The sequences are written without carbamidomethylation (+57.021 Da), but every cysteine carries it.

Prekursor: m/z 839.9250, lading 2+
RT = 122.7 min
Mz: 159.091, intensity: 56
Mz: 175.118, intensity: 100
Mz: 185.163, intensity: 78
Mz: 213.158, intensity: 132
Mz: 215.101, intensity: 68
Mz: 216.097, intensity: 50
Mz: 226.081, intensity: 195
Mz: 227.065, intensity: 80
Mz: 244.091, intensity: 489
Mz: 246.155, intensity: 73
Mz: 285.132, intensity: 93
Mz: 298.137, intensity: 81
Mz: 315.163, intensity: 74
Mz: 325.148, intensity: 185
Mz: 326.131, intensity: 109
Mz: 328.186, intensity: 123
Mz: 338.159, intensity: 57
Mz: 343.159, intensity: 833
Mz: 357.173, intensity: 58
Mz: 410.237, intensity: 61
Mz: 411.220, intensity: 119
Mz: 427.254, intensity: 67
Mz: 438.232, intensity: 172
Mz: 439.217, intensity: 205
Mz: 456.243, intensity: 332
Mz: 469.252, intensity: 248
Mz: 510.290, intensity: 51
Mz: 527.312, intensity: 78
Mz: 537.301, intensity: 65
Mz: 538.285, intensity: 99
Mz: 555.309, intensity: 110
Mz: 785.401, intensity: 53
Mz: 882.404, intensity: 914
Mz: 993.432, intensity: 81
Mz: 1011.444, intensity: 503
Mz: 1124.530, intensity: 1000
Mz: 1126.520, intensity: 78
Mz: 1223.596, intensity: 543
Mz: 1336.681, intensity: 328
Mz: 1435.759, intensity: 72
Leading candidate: QDVLVIEPNSDFFR
Est. probability: 99%
PTMs: none | Chemical formula: C76H115N19O24 | Monoisotopic mass: 1677.8362 Da | Share of listed intensity explained: 90% | Cleavages seen: 8 of 13 | Observed mass: 1677.835 Da
Annotation:
1124.530	y9
882.404	y7
343.159	b3
1223.596	y10
1011.444	y8
244.091	b2
456.243	b4
1336.681	y11
469.252	y3
439.217	b4-NH3
226.081	b2-H2O
325.148	b3-H2O
438.232	b4-H2O
213.158	int VL
328.186	int DVL
555.309	b5
326.131	b3-NH3
175.118	y1
538.285	b5-NH3
993.432	y8-H2O
227.065	b2-NH3
527.312	a5
185.163	int VL-CO
315.163	a3
1435.759	y12
215.101	int DV
427.254	int DVLV
537.301	b5-H2O
216.097	a2

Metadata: Digestion was done with trypsin. Data acquired on Q Exactive.